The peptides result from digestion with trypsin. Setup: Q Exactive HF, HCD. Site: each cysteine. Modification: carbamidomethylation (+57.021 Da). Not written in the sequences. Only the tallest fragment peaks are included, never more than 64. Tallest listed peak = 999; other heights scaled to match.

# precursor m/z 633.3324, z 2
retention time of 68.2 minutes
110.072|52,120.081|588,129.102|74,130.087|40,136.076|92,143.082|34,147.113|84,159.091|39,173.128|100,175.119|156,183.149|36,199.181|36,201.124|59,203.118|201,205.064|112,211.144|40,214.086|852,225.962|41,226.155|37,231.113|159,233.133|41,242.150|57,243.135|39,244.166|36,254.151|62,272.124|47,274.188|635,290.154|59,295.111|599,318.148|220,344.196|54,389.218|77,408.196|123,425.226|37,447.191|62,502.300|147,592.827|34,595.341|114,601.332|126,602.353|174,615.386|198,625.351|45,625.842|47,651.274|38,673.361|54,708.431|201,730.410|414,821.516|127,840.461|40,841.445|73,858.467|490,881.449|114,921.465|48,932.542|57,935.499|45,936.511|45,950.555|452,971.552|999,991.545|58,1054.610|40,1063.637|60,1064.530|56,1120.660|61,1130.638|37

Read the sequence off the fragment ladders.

Charge 2+ and m/z 633.3324 put the neutral mass of the precursor at 1264.650 Da.

y ions in order from the C-terminus, measured from water plus a proton (19.018):
y1 175.119: +156.101 = R
y2 274.188: +99.069 = V
y3 389.218: +115.030 = D
y4 502.300: +113.082 = L/I
y5 615.386: +113.086 = L/I
y6 730.410: +115.024 = D
y7 858.467: +128.057 = Q
y8 971.552: +113.085 = L/I
From the final y ion to the full peptide (MH+): 294.11 = a gap (could be F + M(+15.99), or M + Y, in either order)

The b series goes from the N-terminus, and its starting value is a proton (1.007):
b2 295.111: +294.104 = a gap (could be F + M(+15.99), or M + Y, in either order)
b3 408.196: +113.085 = L/I
b5 651.274: +243.078 = a gap (could be D + Q, or E + N, in either order)

These steps get as far as {294.104}LQDLLDVR, leaving the gaps open. Each L may be isoleucine.

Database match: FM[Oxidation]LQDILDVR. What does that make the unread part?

- FM[Oxidation]: calculated 294.104, observed 294.104
The whole peptide comes to 1264.649 Da, against 1264.650 measured.

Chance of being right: 0.99
Ions assigned: 175.119 is y1; 274.188 is y2; 389.218 is y3; 502.300 is y4; 615.386 is y5; 730.410 is y6; 858.467 is y7; 971.552 is y8; 295.111 is b2; 408.196 is b3; 651.274 is b5; 840.461 is y7-H2O; 841.445 is y7-NH3; 231.113 is b2-CH4SO; 344.196 is b3-CH4SO; 601.332 is parent-CH4SO^2; 242.150 is internal-LQ; 120.081 is imm(F)